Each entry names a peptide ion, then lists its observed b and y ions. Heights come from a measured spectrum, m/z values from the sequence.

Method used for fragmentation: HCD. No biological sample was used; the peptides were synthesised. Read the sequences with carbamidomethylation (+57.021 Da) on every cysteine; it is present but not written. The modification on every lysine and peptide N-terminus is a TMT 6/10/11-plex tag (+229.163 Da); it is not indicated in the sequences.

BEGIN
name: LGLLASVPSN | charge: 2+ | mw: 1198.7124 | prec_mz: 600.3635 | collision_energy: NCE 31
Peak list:
{133.061, 6} (y1)
{220.093, 19} (y2)
{317.146, 100} (y3)
{343.254, 3} (b1)
{400.276, 2} (b2)
{416.214, 2} (y4)
{513.360, 12} (b3)
{626.444, 20} (b4)
{697.481, 27} (b5)
{784.513, 90} (b6)
{883.581, 52} (b7)
{1067.666, 2} (b9)
END

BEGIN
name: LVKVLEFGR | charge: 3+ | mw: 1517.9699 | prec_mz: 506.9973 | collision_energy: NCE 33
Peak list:
{175.119, 33} (y1)
{232.140, 3} (y2)
{343.254, 15} (b1)
{379.209, 36} (y3)
{400.294, 23} (b3²⁺)
{442.323, 6} (b2)
{449.828, 34} (b4²⁺)
{539.335, 10} (y7²⁺)
{570.891, 100} (b6²⁺)
{588.869, 19} (y8²⁺)
{621.336, 4} (y5)
{644.426, 17} (b7²⁺)
{672.936, 22} (b8²⁺)
{720.404, 2} (y6)
END

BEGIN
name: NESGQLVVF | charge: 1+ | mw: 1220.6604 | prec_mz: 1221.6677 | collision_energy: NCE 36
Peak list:
{344.213, 15} (b1)
{473.256, 23} (b2)
{560.288, 15} (b3)
{617.309, 22} (b4)
{745.368, 100} (b5)
{858.452, 56} (b6)
{957.520, 24} (b7)
{1056.589, 5} (b8)
END

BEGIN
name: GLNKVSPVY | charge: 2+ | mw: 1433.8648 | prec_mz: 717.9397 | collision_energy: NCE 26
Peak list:
{287.192, 4} (b1)
{378.202, 15} (y3)
{400.276, 5} (b2)
{436.292, 11} (b4²⁺)
{465.234, 8} (y4)
{485.826, 29} (b5²⁺)
{514.319, 4} (b3)
{529.342, 76} (b6²⁺)
{577.869, 4} (b7²⁺)
{627.403, 100} (b8²⁺)
{871.577, 5} (b4)
{970.645, 17} (b5)
{1035.604, 7} (y7)
{1057.677, 23} (b6)
{1148.688, 3} (y8)
END

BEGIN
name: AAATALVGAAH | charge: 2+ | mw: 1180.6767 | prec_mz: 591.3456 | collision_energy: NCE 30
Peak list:
{156.077, 100} (y1)
{227.114, 33} (y2)
{298.151, 8} (y3)
{301.207, 8} (b1)
{355.172, 18} (y4)
{372.244, 5} (b2)
{443.282, 21} (b3)
{454.241, 5} (y5)
{615.366, 32} (b5)
{728.450, 47} (b6)
{827.519, 34} (b7)
{884.540, 23} (b8)
{955.577, 30} (b9)
{1026.615, 43} (b10)
END

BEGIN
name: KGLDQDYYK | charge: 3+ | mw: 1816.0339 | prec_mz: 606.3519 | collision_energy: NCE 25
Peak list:
{294.218, 3} (b1²⁺)
{322.728, 2} (b2²⁺)
{376.276, 10} (y1)
{379.270, 11} (b3²⁺)
{436.784, 100} (b4²⁺)
{500.813, 13} (b5²⁺)
{539.339, 12} (y2)
{558.327, 79} (b6²⁺)
{639.858, 9} (b7²⁺)
{702.402, 18} (y3)
{721.390, 4} (b8²⁺)
{817.429, 4} (y4)
{872.561, 1} (b4)
{945.488, 26} (y5)
END

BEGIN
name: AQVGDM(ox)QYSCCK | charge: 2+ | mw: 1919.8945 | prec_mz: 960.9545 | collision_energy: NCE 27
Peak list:
{301.207, 25} (b1)
{376.276, 13} (y1)
{429.266, 46} (b2)
{528.334, 47} (b3)
{536.306, 14} (y2)
{585.356, 11} (b4)
{696.337, 15} (y3)
{700.383, 100} (b5)
{746.825, 3} (y10²⁺)
{783.369, 28} (y4)
{810.854, 12} (y11²⁺)
{847.418, 6} (b6)
{946.432, 20} (y5)
{975.477, 7} (b7)
{1138.540, 10} (b8)
{1221.526, 35} (y7)
{1336.553, 4} (y8)
{1393.575, 13} (y9)
{1492.643, 9} (y10)
{1620.702, 4} (y11)
END

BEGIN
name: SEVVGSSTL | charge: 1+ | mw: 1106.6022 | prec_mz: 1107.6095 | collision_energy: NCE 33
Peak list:
{317.202, 12} (b1)
{446.245, 65} (b2)
{545.313, 100} (b3)
{644.382, 59} (b4)
{701.403, 36} (b5)
{788.435, 31} (b6)
{875.467, 19} (b7)
{976.515, 11} (b8)
END

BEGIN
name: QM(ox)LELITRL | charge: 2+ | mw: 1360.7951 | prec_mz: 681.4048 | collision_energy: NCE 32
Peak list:
{288.203, 14} (y2)
{358.229, 87} (b1)
{389.251, 16} (y3)
{502.335, 19} (y4)
{505.264, 19} (b2)
{615.419, 86} (y5)
{615.858, 100} (b8²⁺)
{618.348, 17} (b3)
{744.461, 21} (y6)
{747.391, 61} (b4)
{857.545, 30} (y7)
{860.475, 56} (b5)
{973.559, 38} (b6)
{1004.581, 19} (y8)
{1074.607, 10} (b7)
END

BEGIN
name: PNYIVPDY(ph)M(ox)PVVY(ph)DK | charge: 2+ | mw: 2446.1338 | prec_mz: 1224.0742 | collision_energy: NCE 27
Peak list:
{376.276, 46} (y1)
{441.266, 6} (b2)
{491.303, 7} (y2)
{604.329, 12} (b3)
{717.413, 53} (b4)
{734.332, 12} (y3)
{816.482, 100} (b5)
{833.401, 12} (y4)
{1028.561, 15} (b7)
{1029.522, 21} (y6)
{1176.557, 4} (y7)
{1271.591, 3} (b8)
{1418.626, 5} (b9)
{1419.587, 11} (y8)
{1631.667, 22} (y10)
{1730.735, 4} (y11)
END

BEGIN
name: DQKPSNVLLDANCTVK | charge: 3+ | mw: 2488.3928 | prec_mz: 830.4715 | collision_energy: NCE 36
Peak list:
{345.197, 9} (b1)
{376.276, 25} (y1)
{415.760, 8} (b3²⁺)
{473.256, 1} (b2)
{475.344, 11} (y2)
{507.803, 3} (b5²⁺)
{564.824, 33} (b6²⁺)
{576.392, 12} (y3)
{614.359, 43} (b7²⁺)
{670.901, 43} (b8²⁺)
{727.443, 17} (b9²⁺)
{736.422, 12} (y4)
{784.956, 48} (b10²⁺)
{820.475, 10} (b11²⁺)
{830.451, 100} (y13²⁺)
{850.465, 13} (y5)
{877.496, 8} (b12²⁺)
{921.503, 14} (y6)
{957.511, 1} (b13²⁺)
{1036.529, 16} (y7)
{1057.569, 1} (b15²⁺)
{1073.109, 1} (y15²⁺)
{1128.641, 3} (b6)
{1149.614, 12} (y8)
{1227.710, 1} (b7)
{1262.698, 5} (y9)
{1340.794, 2} (b8)
{1568.905, 3} (b10)
{1659.894, 1} (y13)
END

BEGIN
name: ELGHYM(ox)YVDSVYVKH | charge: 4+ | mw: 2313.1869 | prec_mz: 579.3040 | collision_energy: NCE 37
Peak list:
{156.077, 100} (y1)
{257.171, 15} (y2²⁺)
{306.705, 10} (y3²⁺)
{333.692, 49} (b4²⁺)
{359.213, 10} (b1)
{388.237, 17} (y4²⁺)
{415.224, 35} (b5²⁺)
{437.771, 2} (y5²⁺)
{472.297, 9} (b2)
{481.287, 7} (y6²⁺)
{488.742, 69} (b6²⁺)
{513.335, 73} (y2)
{529.318, 49} (b3)
{570.273, 39} (b7²⁺)
{588.335, 8} (y8²⁺)
{612.403, 26} (y3)
{619.807, 21} (b8²⁺)
{666.377, 38} (b4)
{669.866, 7} (y9²⁺)
{677.321, 32} (b9²⁺)
{720.380, 2} (b14³⁺)
{720.837, 14} (b10²⁺)
{743.384, 3} (y10²⁺)
{770.371, 1} (b11²⁺)
{775.466, 24} (y4)
{829.441, 7} (b5)
{874.535, 3} (y5)
{961.567, 2} (y6)
{976.476, 2} (b6)
{1076.594, 4} (y7)
{1175.662, 1} (y8)
END